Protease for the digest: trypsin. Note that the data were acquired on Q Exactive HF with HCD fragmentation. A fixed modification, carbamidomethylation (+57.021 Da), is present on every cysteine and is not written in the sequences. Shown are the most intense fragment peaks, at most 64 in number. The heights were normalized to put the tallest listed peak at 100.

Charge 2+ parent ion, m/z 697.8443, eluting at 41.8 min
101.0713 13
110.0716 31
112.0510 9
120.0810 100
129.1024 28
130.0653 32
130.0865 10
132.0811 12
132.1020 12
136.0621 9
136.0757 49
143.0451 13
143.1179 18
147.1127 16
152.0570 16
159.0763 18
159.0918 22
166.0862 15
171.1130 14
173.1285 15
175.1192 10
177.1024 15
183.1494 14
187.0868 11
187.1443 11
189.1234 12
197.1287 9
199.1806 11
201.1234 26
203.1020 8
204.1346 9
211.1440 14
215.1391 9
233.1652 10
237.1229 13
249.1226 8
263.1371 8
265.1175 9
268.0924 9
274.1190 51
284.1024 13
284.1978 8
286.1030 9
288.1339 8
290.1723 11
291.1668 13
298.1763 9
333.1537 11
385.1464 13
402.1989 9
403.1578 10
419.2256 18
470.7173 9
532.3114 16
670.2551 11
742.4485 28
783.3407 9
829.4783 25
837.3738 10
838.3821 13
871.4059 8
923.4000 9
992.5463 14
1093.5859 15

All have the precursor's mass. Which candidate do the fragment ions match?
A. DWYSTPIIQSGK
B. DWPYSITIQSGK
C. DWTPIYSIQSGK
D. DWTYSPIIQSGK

DWTYSPIIQSGK, listed as D. The counts of b and y ions that match are 7 for A, 6 for B, 8 for C and 10 for D.

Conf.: 90%
Peak labels: 101.0713 = immonium Q, 129.1024 = y1-18, 130.0865 = y1-17, 136.0757 = immonium Y, 147.1127 = y1, 159.0918 = immonium W, 204.1346 = y2, 274.1190 = a2, 284.1024 = b2-18, 291.1668 = y3, 298.1763 = SPI internal, 385.1464 = b3-18, 402.1989 = y4-17, 403.1578 = b3, 419.2256 = y4, 532.3114 = y5, 742.4485 = y7, 829.4783 = y8, 992.5463 = y9, 1093.5859 = y10